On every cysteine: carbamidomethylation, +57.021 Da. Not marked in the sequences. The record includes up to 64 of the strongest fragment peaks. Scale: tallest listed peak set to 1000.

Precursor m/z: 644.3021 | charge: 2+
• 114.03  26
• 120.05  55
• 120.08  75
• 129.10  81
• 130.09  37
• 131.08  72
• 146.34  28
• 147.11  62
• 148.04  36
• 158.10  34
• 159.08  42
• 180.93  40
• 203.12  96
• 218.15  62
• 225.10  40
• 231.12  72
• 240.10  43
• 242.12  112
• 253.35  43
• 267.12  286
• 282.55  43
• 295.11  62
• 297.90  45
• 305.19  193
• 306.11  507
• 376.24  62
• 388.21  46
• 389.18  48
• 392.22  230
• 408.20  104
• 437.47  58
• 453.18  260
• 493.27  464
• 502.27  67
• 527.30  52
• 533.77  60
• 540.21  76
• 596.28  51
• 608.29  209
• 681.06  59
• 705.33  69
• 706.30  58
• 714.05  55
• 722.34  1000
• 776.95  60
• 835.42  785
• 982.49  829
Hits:
1. SAM[+15.9949]FINDTSSAK (very strong)
Mods: oxidation on M3 | Chemical formula: C53H86N14O21S | Precursor error: +6.5 ppm | From protein: Coiled-coil domain-containing protein 180 (CCDC180, Q9P1Z9) | Order taken from the database: S1-A2
Assignments:
  147.11 y1
  218.15 y2
  305.19 y3
  392.22 y4
  493.27 y5
  608.29 y6
  722.34 y7
  835.42 y8
  982.49 y9
  159.08 b2
  306.11 b3
  453.18 b4
  129.10 y1-H2O
  130.09 y1-NH3
  242.12 b3-CH4SO
  389.18 b4-CH4SO
  502.27 b5-CH4SO
  131.08 a2
  267.12 internal M[+15.9949]F-CO
  295.11 internal M[+15.9949]F
  408.20 internal M[+15.9949]FI
  120.08 immonium F

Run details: The sample analysed here came from Homo sapiens. For these spectra the fragmentation method was HCD.